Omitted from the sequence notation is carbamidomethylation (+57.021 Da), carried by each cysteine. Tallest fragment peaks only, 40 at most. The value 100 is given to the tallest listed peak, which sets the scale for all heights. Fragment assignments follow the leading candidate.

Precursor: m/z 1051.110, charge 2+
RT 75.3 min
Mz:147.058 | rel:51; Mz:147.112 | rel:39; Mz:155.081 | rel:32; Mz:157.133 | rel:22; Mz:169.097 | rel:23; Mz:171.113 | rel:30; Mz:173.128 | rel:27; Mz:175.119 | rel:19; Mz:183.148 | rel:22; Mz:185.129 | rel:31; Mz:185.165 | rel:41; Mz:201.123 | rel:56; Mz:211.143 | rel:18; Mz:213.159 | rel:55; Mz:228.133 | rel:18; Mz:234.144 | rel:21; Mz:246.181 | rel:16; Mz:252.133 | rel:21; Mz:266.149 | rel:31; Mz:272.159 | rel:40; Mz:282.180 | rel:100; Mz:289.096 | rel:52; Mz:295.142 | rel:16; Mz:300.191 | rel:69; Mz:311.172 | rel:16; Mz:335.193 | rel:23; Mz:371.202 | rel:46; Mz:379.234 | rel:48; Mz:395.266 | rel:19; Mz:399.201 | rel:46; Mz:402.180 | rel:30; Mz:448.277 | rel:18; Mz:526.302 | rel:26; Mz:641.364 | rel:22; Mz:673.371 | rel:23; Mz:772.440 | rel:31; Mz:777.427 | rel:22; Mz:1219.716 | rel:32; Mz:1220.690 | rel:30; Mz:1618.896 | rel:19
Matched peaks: y1 at 147.11 | a2 at 185.17 | b2 at 213.16 | y2 at 234.14 | internal PPG at 252.13 | internal APP at 266.15 | internal SIA at 272.16 | b3-H2O at 282.18 | b3 at 300.19 | y3 at 335.19 | internal IAPP at 379.23 | b4-H2O at 395.27 | internal PPGF at 399.20 | y4 at 448.28 | internal PPAIF at 526.30 | internal PPAIFF at 673.37 | y11 at 1219.72
Top candidate: IVSIAPPGFPPAIFFVLTSK (90%)
Mods: none; Explained intensity: 50%; Bond coverage: 7 of 19; Order taken from the database: I1-V2, I4-F9, P10-V16

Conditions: Digestion protease: trypsin. Frag. method: HCD.